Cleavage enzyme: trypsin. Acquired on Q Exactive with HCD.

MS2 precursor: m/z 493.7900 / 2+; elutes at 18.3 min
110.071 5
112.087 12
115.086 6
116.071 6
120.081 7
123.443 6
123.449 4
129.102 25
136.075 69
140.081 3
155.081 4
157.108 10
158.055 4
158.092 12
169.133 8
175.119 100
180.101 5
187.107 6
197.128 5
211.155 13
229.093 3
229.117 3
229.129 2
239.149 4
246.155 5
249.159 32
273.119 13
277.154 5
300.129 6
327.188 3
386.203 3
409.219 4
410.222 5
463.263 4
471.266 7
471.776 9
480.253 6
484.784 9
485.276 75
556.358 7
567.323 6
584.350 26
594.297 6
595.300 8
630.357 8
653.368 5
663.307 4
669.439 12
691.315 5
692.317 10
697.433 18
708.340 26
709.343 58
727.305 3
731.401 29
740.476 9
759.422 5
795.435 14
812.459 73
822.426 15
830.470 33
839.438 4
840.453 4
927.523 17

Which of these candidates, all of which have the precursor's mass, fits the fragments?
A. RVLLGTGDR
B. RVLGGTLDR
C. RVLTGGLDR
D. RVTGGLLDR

RVTGGLLDR, candidate D.

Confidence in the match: 99%
Fragment matches:
112.087: Imm-R-NH3
157.108: y1-H2O
158.092: y1-NH3
175.119: y1
229.117: internal-LD
239.149: b2-NH3
273.119: y2-NH3
386.203: y3-NH3
471.266: b5
484.784: precursor-H2O++
485.276: precursor-NH3++
556.358: a6
567.323: b6-NH3
584.350: b6
630.357: y6
669.439: a7
697.433: b7
731.401: y7
795.435: b8-NH3
812.459: b8
830.470: y8
Apparently also in the isolation window: YLNNAYAR, 2+, precursor 492.75. Ions: y2 246.155, b2 277.154, y3 409.219, y4 480.253, y5 594.297, y6 708.340